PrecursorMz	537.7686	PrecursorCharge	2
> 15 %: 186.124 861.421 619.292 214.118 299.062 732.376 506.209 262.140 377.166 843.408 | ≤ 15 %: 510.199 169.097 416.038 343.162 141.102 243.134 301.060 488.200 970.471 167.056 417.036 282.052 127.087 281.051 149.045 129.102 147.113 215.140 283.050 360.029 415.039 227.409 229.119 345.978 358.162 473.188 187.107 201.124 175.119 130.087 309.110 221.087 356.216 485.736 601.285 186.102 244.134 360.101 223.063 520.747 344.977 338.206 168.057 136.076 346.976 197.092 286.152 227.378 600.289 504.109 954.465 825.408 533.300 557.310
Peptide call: NVEIIEDDK [high]
Modified residues: none; Elemental formula: C45H75N11O19; Theoretical neutral mass: 1073.5241 Da; Precursor mass error: -1.3 ppm; Protein match: Small ribosomal subunit protein uS8 (rpsH, Q04MM2); Protein positions: 48-56; Species: Streptococcus pneumoniae; Precursor neutral mass: 1073.523 Da
Interpreted peaks: {"y1-H2O": 129.102, "y1-NH3": 130.087, "y1": 147.113, "a2": 186.124, "b2-NH3": 197.092, "int(VE-CO)": 201.124, "b2": 214.118, "int(EI-CO)": 215.140, "int(VE)": 229.119, "int(EI)": 243.134, "y2": 262.140, "int(EII-H2O)": 338.206, "b3": 343.162, "int(EII)": 356.216, "int(IED)": 358.162, "int(EDD)": 360.101, "y3": 377.166, "int(IEDD)": 473.188, "y4-H2O": 488.200, "y4": 506.209, "y5-H2O": 601.285, "y5": 619.292, "y6": 732.376, "y7-H2O": 843.408, "y7": 861.421}

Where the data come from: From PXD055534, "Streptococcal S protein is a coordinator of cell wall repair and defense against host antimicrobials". The biological material was derived from Streptococcus pneumoniae D39. The sample: strain: D39; material: cell lysate; medium: C+Y medium; time: exponential phase (OD600 0.2); extract: GFP-Trap pull-down. Proteolytic enzyme: trypsin. Source instrument: Orbitrap Exploris 480.